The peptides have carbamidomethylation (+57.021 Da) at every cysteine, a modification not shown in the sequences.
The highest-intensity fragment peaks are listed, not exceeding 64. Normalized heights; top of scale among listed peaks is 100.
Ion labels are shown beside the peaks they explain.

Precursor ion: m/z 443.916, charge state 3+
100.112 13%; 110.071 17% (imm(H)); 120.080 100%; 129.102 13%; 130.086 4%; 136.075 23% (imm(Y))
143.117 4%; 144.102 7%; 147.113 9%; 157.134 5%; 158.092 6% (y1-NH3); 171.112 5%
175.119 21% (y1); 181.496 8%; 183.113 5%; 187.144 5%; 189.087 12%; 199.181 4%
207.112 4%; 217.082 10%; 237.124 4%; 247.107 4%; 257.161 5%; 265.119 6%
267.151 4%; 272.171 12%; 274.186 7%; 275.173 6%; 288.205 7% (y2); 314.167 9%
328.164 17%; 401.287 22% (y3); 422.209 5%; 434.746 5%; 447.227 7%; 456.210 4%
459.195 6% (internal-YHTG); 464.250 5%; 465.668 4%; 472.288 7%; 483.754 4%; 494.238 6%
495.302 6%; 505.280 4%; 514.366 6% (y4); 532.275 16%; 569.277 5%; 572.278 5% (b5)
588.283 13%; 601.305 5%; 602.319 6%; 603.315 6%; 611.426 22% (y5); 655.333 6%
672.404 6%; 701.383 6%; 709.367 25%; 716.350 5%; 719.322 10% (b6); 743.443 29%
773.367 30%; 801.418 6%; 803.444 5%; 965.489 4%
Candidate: LYHTGM(ox)PLLIR (confidence 99%)
Theoretical neutral mass: 1328.7275 Da
Share of listed intensity explained: 22%
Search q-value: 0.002
Protein: Protein kinase domain-containing protein (TGME49_321650, S8F8L2)
Location: 737-747
Stretches of unproven order: L1-G5

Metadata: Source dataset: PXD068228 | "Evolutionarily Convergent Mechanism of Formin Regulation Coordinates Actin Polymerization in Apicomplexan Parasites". The analysed material came from Toxoplasma gondii ME49. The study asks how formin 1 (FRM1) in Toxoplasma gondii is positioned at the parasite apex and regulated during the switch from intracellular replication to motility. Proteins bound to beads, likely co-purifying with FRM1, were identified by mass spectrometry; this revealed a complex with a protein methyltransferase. Conditions of this sample: strain: ME49; extract: in-gel tryptic digest. The protease here was trypsin. What were the spectra measured on? Orbitrap Eclipse.